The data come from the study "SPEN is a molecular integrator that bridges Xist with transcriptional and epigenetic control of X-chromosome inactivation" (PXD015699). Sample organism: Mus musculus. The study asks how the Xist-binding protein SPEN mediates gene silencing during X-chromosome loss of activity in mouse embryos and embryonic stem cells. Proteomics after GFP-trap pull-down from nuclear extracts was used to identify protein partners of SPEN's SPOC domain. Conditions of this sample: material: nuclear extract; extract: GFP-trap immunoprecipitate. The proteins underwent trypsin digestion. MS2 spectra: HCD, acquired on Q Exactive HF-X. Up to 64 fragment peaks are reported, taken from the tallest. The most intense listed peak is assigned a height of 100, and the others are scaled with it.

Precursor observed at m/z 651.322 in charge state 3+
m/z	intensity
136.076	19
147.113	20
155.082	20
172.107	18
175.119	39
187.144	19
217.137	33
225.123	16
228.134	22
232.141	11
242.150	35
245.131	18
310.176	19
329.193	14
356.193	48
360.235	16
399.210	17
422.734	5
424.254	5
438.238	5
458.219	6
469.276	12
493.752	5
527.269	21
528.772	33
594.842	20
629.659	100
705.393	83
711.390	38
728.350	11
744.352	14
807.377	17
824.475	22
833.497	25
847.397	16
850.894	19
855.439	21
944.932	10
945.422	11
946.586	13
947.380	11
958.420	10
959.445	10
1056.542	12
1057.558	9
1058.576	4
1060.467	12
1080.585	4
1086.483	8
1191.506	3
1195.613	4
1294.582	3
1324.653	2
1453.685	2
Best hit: LQQEEEDQQLALQSHR (confidence 0.99)
PTMs: none | Formula: C80H130N26O31 | Calculated mass: 1950.9395 Da | Intensity explained: 27% | Protein: E3 ubiquitin-protein ligase RNF169 (Rnf169, E9Q7F2) | Location: 649-664 | Precursor neutral mass: 1950.944 Da
Peak identities: 175.119 is y1 | 399.210 is y3 | 527.269 is y4 | 711.390 is y6 | 356.193 is y6 2+ | 824.475 is y7 | 1080.585 is y9 | 1195.613 is y10 | 1324.653 is y11 | 1453.685 is y12 | 242.150 is b2 | 847.397 is y14-NH3 2+ | 225.123 is b2-NH3 | 1294.582 is b11-H2O